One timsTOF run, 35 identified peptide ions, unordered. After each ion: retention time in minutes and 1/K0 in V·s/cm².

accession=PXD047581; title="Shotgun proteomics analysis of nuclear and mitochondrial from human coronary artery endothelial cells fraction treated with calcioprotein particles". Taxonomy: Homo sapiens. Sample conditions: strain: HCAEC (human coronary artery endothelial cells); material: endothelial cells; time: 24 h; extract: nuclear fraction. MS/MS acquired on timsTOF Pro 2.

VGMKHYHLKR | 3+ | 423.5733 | 7.2 min | 0.745
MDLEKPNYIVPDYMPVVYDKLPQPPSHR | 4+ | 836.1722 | 42.8 min | 1.019
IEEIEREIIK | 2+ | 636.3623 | 30.9 min | 0.939
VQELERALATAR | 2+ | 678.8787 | 32.6 min | 0.982
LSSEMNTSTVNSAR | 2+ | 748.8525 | 12.4 min | 0.990
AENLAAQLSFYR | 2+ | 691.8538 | 34.6 min | 0.968
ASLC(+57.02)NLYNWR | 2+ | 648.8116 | 31.6 min | 0.937
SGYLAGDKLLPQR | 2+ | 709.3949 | 22.5 min | 1.011
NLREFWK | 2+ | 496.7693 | 18.6 min | 0.817
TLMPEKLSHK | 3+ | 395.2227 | 9.8 min | 0.701
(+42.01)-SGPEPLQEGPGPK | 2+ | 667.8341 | 32.0 min | 0.940
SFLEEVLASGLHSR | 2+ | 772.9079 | 43.6 min | 1.099
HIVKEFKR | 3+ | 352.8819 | 7.1 min | 0.690
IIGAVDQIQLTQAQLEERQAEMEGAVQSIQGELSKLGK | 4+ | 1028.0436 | 51.4 min | 1.185
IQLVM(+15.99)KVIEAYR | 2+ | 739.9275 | 34.2 min | 1.031
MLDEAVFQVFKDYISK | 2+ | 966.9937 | 51.0 min | 1.224
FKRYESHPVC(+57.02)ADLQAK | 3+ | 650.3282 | 10.5 min | 0.885
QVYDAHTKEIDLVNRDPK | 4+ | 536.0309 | 15.7 min | 0.848
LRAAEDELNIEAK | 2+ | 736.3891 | 8.3 min | 1.069
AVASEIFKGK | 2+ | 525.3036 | 13.5 min | 0.865
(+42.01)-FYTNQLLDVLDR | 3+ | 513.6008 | 45.8 min | 0.751
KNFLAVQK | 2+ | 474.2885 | 15.1 min | 0.832
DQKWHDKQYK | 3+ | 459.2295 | 6.9 min | 0.729
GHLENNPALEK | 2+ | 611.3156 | 8.6 min | 0.904
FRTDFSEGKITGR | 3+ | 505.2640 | 15.6 min | 0.840
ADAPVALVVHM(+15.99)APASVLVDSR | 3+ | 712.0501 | 45.5 min | 0.965
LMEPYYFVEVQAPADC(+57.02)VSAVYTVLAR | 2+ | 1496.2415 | 52.3 min | 1.480
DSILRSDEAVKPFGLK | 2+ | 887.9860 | 33.9 min | 1.132
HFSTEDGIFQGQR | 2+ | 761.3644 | 18.4 min | 0.993
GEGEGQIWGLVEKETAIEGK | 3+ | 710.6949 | 40.2 min | 0.863
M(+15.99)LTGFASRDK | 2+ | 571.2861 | 15.3 min | 0.882
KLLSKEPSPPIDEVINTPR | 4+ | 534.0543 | 26.9 min | 0.857
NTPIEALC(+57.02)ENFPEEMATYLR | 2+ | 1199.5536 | 50.9 min | 1.246
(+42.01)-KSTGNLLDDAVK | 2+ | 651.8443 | 18.9 min | 0.974
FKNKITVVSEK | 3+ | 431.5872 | 14.4 min | 0.729